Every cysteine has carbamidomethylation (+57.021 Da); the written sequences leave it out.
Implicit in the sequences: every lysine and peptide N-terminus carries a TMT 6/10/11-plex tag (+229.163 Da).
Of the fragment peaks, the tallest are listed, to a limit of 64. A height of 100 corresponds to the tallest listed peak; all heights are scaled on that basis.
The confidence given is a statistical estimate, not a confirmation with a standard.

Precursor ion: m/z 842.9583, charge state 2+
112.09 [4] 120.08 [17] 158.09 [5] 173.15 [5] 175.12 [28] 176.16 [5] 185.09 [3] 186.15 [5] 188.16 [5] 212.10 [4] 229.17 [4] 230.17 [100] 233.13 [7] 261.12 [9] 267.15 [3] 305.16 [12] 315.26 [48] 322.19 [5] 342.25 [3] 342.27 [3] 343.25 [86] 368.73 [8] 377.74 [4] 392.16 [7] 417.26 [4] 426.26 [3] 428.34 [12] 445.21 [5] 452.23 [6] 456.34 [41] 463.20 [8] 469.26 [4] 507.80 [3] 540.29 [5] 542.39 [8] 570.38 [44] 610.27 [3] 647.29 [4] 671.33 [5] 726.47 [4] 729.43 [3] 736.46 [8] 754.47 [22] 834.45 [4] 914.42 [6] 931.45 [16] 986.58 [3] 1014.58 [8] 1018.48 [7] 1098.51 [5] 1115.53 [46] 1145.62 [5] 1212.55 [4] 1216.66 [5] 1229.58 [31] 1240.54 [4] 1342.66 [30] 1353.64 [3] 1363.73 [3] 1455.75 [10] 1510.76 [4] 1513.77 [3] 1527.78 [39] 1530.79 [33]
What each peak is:
175.12 y1 +R
322.19 y2 +F
469.26 y3 +F
540.29 y4 +A
671.33 y5 +M
931.45 y7 +PY
1018.48 y8 +S
1115.53 y9 +P
1229.58 y10 +N
1342.66 y11 +I
343.25 b1 +L
456.34 b2 +I
570.38 b3 +N
754.47 b5 +PS
1014.58 b7 +PY
1145.62 b8 +M
1216.66 b9 +A
1363.73 b10 +F
158.09 y1-NH3
305.16 y2-NH3
452.23 y3-NH3
914.42 y7-NH3
1098.51 y9-NH3
1212.55 y10-NH3
736.46 b5-H2O
315.26 a1
428.34 a2
542.39 a3
726.47 a5
986.58 a7
185.09 internal-PS
212.10 internal-NP
233.13 internal-PY-CO
261.12 internal-PY
392.16 internal-PYM
445.21 internal-PSPY
463.20 internal-PYMA
610.27 internal-PYMAF
647.29 internal-PSPYMA
112.09 imm R-NH3
120.08 imm F
230.17 tag ion
Sequence: LINPSPYMAFFR
Posterior probability: 99%
Mods: only the fixed ones | Calculated monoisotopic mass: 1683.9010 Da | Precursor error: +0.6 ppm | Intensity explained: 81% | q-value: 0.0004 | Precursor neutral mass: 1683.902 Da | Order taken from the database: P6-Y7

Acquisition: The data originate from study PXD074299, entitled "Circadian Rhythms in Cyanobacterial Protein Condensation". The biological material was derived from Synechococcus elongatus PCC 7942 = FACHB-805. Conditions of this sample: strain: PCC 7942; time: dusk; extract: soluble supernatant fraction. Enzymatic digestion was performed using trypsin. MS instrument: Orbitrap Fusion Lumos | fragmentation: HCD.